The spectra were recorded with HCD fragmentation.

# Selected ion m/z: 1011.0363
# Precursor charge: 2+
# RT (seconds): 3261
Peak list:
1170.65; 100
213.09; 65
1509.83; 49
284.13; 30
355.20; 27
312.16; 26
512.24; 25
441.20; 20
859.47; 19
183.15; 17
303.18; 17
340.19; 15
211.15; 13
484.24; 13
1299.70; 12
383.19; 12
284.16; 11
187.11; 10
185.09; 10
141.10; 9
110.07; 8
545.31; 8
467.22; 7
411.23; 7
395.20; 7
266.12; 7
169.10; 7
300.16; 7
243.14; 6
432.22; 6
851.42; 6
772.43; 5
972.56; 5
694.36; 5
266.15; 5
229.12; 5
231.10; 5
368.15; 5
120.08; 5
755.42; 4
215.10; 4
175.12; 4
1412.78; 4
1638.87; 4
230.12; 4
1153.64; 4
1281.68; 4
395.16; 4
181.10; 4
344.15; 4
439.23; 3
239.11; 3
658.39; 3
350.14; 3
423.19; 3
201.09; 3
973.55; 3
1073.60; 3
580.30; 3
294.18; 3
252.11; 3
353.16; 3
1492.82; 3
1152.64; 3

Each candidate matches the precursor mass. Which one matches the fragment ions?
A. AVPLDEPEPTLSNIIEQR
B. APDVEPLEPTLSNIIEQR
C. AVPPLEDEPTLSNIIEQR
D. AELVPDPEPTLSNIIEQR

(B)
Matched b and y fragment ions: 12 for A, 20 for B, 12 for C and 13 for D.

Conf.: very strong, 99%
Peaks accounted for: 141.10 a2 | 169.10 b2 | 175.12 y1 | 183.15 int(PL-CO) | 185.09 int(PD-CO) | 187.11 int(DV-CO) | 211.15 int(PL) | 213.09 int(PD) | 215.10 int(DV) | 229.12 int(VE) | 243.14 int(LE) | 266.12 b3-H2O | 284.13 b3 | 303.18 y2 | 312.16 int(PDV) | 340.19 int(EPL) | 344.15 int(DVE) | 355.20 a4 | 383.19 b4 | 432.22 y3 | 441.20 int(PDVE) | 484.24 a5 | 512.24 b5 | 545.31 y4 | 658.39 y5 | 755.42 y13 2+ | 772.43 y6 | 851.42 b8 | 859.47 y7 | 972.56 y8 | 1073.60 y9 | 1152.64 y10-H2O | 1170.65 y10 | 1281.68 y11-H2O | 1299.70 y11 | 1412.78 y12 | 1492.82 y13-NH3 | 1509.83 y13 | 1638.87 y14